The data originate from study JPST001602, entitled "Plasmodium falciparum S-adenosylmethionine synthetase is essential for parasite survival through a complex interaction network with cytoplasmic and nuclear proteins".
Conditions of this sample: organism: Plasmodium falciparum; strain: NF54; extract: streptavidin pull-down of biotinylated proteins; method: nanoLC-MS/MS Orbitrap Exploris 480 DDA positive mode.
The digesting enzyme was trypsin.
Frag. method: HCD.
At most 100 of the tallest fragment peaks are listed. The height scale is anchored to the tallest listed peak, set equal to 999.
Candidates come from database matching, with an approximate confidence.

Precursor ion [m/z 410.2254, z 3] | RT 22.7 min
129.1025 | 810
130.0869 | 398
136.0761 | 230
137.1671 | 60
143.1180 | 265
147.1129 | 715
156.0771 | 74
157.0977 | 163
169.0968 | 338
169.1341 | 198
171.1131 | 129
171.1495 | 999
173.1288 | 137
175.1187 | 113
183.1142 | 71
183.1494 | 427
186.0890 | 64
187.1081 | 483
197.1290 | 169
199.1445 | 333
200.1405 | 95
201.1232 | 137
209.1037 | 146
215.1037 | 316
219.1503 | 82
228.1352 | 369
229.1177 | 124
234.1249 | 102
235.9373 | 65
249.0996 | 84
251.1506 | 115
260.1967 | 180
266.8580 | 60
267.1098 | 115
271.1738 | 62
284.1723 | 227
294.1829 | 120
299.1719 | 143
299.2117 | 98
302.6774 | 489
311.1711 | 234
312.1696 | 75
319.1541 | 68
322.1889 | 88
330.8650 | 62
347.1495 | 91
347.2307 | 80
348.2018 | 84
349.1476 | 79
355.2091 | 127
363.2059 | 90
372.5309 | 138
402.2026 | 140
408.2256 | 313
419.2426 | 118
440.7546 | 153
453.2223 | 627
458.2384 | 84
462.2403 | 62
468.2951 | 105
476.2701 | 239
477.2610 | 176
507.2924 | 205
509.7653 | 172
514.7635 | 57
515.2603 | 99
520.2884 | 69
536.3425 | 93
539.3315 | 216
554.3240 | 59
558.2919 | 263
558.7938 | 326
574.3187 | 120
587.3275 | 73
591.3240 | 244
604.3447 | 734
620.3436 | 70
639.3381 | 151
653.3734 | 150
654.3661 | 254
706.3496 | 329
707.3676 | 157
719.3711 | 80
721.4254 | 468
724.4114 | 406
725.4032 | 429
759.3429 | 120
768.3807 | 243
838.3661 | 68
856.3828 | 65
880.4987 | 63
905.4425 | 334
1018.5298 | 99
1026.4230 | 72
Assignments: 147.1129 y1+; 260.1967 y2+; 347.2307 y3+; 476.2701 y4+; 639.3381 y5+; 768.3807 y6+; 905.4425 y7+; 453.2223 y7++; 1018.5298 y8+; 509.7653 y8++; 558.2919 y9++; 372.5309 y9+++; 129.1025 y1-H2O+; 130.0869 y1-NH3+; 311.1711 y5-H2O++; 183.1494 a2+; 348.2018 int(PLH); 136.0761 immonium Y; 558.7938 y9++ M+1
Candidate: IPLHEYESLK
Chance of being right: 99%
Alternative assignments: none
Chemical formula: C57H89N13O17
Theoretical neutral mass: 1227.6499 Da
Intensity explained: 31%